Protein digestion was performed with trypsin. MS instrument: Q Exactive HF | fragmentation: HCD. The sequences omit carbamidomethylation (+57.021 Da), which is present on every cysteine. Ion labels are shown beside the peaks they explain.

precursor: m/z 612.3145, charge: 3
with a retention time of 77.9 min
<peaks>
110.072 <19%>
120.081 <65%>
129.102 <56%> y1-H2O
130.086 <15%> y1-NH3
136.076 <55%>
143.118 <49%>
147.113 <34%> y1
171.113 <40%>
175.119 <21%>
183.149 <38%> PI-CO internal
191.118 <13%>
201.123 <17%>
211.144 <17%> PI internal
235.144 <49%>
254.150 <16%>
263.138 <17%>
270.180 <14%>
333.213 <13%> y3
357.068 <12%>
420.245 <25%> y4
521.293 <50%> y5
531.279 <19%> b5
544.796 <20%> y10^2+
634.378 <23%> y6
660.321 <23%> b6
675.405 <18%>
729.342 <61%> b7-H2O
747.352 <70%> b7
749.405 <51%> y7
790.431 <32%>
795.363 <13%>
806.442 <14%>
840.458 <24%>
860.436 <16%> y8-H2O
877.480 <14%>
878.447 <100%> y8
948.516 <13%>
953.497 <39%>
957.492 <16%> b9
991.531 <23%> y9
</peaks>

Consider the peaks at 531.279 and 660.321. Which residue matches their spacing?
Gap of 129.042 observed, consistent with residue mass 129.043 for glutamate (E).

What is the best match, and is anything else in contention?
KDTSVESPIEDITSSVK
Reliability: very strong

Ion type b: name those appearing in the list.
b5, b6, b7 and b9.

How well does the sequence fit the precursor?
Theory gives m/z 612.3142; the error is then +0.5 ppm.

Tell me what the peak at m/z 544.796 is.
The peak at m/z 544.796 is the ion y10^2+, which here means the last 10 residues (PIEDITSSVK), charge 2+.